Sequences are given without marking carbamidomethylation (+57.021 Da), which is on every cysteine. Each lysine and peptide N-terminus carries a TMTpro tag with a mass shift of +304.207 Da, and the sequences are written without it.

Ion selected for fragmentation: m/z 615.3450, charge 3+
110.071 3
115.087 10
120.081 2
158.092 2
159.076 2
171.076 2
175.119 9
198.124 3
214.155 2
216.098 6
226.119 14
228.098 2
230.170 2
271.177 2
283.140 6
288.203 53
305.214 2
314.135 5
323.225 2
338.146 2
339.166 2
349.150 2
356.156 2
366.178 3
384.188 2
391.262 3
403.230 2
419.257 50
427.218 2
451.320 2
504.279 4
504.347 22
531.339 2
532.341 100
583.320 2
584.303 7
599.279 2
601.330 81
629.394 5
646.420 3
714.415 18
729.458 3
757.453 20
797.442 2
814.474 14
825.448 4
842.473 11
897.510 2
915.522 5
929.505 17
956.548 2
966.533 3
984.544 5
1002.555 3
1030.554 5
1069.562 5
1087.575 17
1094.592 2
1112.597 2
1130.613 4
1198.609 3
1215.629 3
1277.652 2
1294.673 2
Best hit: NIPQGTSQIPTDLR
Conf.: near certain
Chemical formula: C73[13C]7H135N21[15N]2O26; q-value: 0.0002; Protein: Guanylate cyclase soluble subunit alpha-2 (Gucy1a2, Q9WVI4); Location: 302-315; Taxon: Rattus norvegicus; Stretches of unproven order: none
Annotation: 532.341 (b2); 601.330 (y5); 288.203 (y2); 419.257 (b1); 504.347 (a2); 757.453 (b4); 714.415 (y6); 929.505 (y8); 1087.575 (y10); 226.119 (int. PQ); 814.474 (b5); 842.473 (y7); 175.119 (y1); 584.303 (y5-NH3); 216.098 (int. SQ); 283.140 (int. PQG); 629.394 (b3); 984.544 (b7-H2O); 314.135 (int. PTD); 915.522 (b6); 1069.562 (y10-H2O); 1030.554 (y9); 504.279 (y4); 825.448 (y7-NH3); 1130.613 (b8); 1198.609 (y11-NH3); 729.458 (a4); 1215.629 (y11); 1002.555 (b7); 391.262 (a1); 198.124 (int. PQ-CO); 305.214 (tag ion); 1112.597 (b8-H2O); 384.188 (int. PQGT); 427.218 (int. IPTD); 271.177 (y2-NH3); 599.279 (int. PQGTSQ); 583.320 (y5-H2O); 897.510 (b6-H2O); 158.092 (y1-NH3); 159.076 (int. GT); 1294.673 (y12-H2O); 403.230 (y3); 797.442 (b5-NH3)

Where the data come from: Sample source (organism): Rattus norvegicus. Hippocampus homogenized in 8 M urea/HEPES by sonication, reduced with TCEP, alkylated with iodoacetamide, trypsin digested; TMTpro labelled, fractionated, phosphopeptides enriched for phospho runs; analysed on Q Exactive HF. The sample: material: hippocampus; time: young adult (8 weeks old at start); tmt mix: ethanol gavage and water gavage rats; fraction: 22. Protease: trypsin. Instrument | Q Exactive HF.